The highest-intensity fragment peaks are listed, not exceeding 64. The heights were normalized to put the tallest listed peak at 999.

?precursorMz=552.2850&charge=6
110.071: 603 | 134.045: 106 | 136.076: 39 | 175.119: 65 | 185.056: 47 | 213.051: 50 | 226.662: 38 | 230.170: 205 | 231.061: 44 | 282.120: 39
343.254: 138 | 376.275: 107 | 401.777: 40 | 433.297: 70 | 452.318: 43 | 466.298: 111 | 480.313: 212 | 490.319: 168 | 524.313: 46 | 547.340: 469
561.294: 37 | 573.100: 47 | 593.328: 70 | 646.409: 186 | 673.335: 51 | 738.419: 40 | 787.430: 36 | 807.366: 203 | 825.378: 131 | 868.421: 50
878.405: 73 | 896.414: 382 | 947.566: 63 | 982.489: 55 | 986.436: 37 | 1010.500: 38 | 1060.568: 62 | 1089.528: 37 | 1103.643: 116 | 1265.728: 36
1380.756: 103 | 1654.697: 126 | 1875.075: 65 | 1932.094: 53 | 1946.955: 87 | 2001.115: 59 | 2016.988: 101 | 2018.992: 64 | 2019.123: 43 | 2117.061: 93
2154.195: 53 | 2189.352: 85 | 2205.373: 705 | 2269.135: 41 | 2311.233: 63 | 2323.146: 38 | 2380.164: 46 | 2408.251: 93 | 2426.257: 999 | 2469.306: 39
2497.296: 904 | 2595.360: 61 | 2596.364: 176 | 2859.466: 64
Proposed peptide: (tmt)-LHPESK(tmt)DDK(tmt)HGSYEDAVHSGALND - 0.99
Modified residues: a TMT 6/10/11-plex tag on the N-terminus, a TMT 6/10/11-plex tag on K6 and a TMT 6/10/11-plex tag on K9
Calculated mass: 3307.6678 Da
Cleavages seen: 12 of 23
Protein: T-complex protein 1 subunit alpha (TCP1, P17987)
Stretches of unproven order: P3-D7, K9-H10, Y13-E14, H18-N23
Peak assignments: [(110.071, "imm(H)"), (134.045, "y1"), (136.076, "imm(Y)"), (230.170, "whole tag"), (231.061, "y2-NH3"), (282.120, "internal HGS"), (343.254, "b1"), (452.318, "a2"), (480.313, "b2"), (1265.728, "b7"), (1380.756, "b8"), (1875.075, "b10"), (1932.094, "b11"), (2001.115, "b12-H2O"), (2019.123, "b12"), (2311.233, "b14"), (2408.251, "b15-H2O"), (2426.257, "b15"), (2469.306, "a16"), (2497.296, "b16"), (2596.364, "b17"), (2859.466, "b20-H2O")]

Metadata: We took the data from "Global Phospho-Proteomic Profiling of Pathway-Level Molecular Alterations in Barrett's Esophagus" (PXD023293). The analysed material came from Homo sapiens. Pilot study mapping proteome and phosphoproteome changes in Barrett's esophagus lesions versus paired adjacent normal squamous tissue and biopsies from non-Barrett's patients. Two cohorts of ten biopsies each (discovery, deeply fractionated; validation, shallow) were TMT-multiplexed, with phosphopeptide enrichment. Protease for the digest: trypsin. MS/MS acquired on Q Exactive HF-X. Peaks come from MaxQuant's processed lists, in which most multiply charged fragments are given as 1+.